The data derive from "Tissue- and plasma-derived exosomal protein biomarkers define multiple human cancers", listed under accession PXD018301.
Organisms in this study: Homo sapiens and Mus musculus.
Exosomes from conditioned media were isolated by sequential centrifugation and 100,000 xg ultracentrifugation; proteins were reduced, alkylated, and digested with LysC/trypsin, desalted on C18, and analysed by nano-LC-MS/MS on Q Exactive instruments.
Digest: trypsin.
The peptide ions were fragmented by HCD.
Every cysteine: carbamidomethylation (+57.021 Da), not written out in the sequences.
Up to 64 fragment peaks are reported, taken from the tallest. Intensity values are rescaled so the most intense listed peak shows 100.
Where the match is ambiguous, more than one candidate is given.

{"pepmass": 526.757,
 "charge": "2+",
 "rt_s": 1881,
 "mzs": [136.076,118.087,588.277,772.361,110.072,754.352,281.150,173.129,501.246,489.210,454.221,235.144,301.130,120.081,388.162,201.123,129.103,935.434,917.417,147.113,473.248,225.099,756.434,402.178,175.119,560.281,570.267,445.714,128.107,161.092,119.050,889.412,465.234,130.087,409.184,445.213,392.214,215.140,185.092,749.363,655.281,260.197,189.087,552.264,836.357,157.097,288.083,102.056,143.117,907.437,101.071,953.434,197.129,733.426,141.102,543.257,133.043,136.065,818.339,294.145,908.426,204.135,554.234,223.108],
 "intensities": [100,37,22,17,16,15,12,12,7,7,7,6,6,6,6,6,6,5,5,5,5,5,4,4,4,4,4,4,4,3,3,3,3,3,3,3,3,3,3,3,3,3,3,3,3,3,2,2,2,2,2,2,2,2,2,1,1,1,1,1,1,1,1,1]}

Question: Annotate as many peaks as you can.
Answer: 110.072 = H immonium, 118.087 = y1, 136.076 = Y immonium, 157.097 = internal-SP-28, 173.129 = a2, 185.092 = internal-SP, 201.123 = b2, 225.099 = internal-HS, 281.150 = y2, 301.130 = internal-YH, 388.162 = internal-YHS, 402.178 = internal-TYH, 409.184 = internal-HSPS, 465.234 = y4, 473.248 = a4, 489.210 = internal-TYHS, 501.246 = b4, 552.264 = y5, 560.281 = a5, 570.267 = b5-18, 588.277 = b5, 754.352 = b7-18, 772.361 = b7, 907.437 = a8, 917.417 = b8-18, 935.434 = b8, 953.434 = y8

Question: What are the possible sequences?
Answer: VTYHSPSYV
Confidence in the match: near certain
Alternative assignments: none

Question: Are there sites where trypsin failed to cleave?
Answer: Missed cleavages: none.